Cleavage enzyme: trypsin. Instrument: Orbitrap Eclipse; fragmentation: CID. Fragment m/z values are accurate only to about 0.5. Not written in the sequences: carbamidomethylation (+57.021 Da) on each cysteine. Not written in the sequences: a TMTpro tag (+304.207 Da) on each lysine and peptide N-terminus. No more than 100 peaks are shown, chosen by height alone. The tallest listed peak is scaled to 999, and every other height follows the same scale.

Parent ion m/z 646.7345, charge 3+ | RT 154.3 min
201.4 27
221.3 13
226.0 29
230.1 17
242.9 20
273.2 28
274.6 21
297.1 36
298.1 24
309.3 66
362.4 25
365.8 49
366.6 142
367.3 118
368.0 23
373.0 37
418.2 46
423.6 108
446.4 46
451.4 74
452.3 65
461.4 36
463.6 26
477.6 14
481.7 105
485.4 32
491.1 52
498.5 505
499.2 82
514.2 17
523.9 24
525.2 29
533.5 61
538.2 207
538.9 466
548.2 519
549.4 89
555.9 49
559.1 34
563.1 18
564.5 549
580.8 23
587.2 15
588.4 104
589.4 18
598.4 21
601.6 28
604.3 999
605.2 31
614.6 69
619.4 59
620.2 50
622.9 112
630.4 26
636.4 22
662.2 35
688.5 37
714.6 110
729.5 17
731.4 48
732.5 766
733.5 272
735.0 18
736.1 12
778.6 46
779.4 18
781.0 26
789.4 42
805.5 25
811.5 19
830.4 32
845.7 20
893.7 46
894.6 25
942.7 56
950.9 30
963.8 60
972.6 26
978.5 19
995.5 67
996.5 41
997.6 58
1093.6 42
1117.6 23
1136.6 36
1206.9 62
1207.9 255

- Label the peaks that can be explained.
  451.4  y(1)
732.5  y(4)
423.6  y(5)^2
418.2  b(1)
893.7  b(5)
1093.6  b(7)
1206.9  b(8)
604.3  b(8)^2
714.6  y(4)-H2O
481.7  b(6)-H2O^2
538.2  b(7)-H2O^2
733.5  y(4) 13C
894.6  b(5) 13C

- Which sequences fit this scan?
  #1 IINTFSILPSPK (90%)